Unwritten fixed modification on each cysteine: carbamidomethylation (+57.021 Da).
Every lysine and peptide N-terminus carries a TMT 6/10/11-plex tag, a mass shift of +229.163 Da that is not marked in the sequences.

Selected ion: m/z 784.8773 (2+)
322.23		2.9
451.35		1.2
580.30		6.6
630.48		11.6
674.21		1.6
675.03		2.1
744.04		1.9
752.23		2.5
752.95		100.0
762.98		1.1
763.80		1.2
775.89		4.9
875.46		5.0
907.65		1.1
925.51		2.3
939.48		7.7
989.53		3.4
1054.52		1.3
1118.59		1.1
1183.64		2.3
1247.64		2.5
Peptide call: ATLDM[+15.9949]PDEEFR
Confidence: 99%
Also possible: none close
Elemental formula: C64[13C]4H106N15[15N]O24S | Error: +0.6 ppm | Explained intensity: 26% | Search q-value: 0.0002 | Source protein: UPF0488 protein C8orf33 (C8orf33, Q9H7E9) | Location: 215-225 | Measured neutral mass: 1567.740 Da | Stretches of unproven order: A1-L3, M5-D7, F10-R11
Annotation:
y2 322.23
y3 451.35
y4 580.30
b4 630.48
prec-H2O++ 775.89
y7 939.48
b7 989.53
y8 1054.52
b8 1118.59
b9 1247.64

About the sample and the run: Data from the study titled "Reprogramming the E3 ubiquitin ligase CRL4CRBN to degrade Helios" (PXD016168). Derived from Homo sapiens. Sample details: run type: fraction series; strain: Jurkat; material: cells; health: T-cell acute lymphoblastic leukemia cell line; time: 4 hours; tmt channels: vehicle (DMSO) x3, ALV1 1 µM, ALV2 1 µM; fraction: 16. Proteins were digested with trypsin. Fragment spectra were generated by CID and measured on Orbitrap Fusion Lumos. Low-resolution MS/MS; allow 0.5 m/z on fragment masses.